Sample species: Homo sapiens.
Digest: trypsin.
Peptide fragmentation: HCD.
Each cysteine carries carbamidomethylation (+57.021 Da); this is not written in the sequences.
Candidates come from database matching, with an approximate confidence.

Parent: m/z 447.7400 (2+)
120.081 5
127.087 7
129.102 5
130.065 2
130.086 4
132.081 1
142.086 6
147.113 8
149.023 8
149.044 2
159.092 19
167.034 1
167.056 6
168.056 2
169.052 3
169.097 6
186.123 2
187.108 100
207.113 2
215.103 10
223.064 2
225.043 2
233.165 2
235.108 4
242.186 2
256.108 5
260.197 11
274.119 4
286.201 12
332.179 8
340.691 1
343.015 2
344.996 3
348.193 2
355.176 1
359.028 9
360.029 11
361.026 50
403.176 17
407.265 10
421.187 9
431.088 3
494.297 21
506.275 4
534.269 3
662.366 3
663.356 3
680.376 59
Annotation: y1+ 147.113; y2+ 260.197; y3+ 407.265; y4+ 494.297; y5+ 680.376; y5++ 340.691; b2+ 215.103; y1-H2O+ 129.102; y1-NH3+ 130.086; y2-H2O+ 242.186; y5-H2O+ 662.366; y5-NH3+ 663.356; y5-NH3++ 332.179; a2+ 187.108; int(SF-CO) 207.113; int(SF) 235.108; int(WS-H2O) 256.108; int(WS) 274.119; int(SFL) 348.193; int(WSF-H2O) 403.176; int(WSF) 421.187; int(WSFL) 534.269; F immonium 120.081; W immonium 159.092
ID: N(deam)VWSFLK
Certainty: 99%
Modifications: deamidation on N1 | Explained intensity: 68% | Bonds covered: 5 of 6 | Source protein: Protein transport protein Sec31A (SEC31A, O94979) | Organism: Homo sapiens